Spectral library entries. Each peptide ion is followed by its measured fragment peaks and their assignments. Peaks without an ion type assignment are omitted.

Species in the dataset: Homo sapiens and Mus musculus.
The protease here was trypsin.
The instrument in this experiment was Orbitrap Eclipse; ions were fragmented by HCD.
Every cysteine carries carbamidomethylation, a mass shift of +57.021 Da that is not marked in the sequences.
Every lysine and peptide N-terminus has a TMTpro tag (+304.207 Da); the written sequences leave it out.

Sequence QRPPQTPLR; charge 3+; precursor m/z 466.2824
[808.467, 10000] [y_7]  [175.119, 7949] [y_1]  [711.415, 4024] [y_6]  [572.348, 2751] [b_2-NH3]
[368.230, 2668] [y_3-NH3]  [385.256, 1848] [y_3]  [158.092, 1678] [y_1-NH3]  [433.273, 1617] [b_1]
[947.541, 1586] [y_8-NH3]  [305.215, 1478] [intact tag]  [183.149, 1473] [int PL-CO]  [506.797, 1371] [b_6++]
[791.442, 1358] [y_7-NH3]  [456.273, 1275] [b_5++]  [404.738, 1124] [y_7++]  [486.303, 1086] [y_4]
[226.119, 968] [int PQ]  [597.337, 963] [y_5-NH3]  [335.204, 944] [b_3-NH3++]  [211.144, 934] [int PL]
[614.362, 908] [y_5]  [323.172, 851] [int PPQ]  [790.457, 769] [y_7-H2O]  [157.108, 762] [y_1-H2O]
[271.177, 752] [y_2-NH3]  [424.220, 723] [int PPQT]  [295.191, 695] [b_2++]  [396.224, 635] [y_7-NH3++]
[356.211, 581] [y_6++]  [497.791, 554] [b_6-H2O++]
How sure: 99%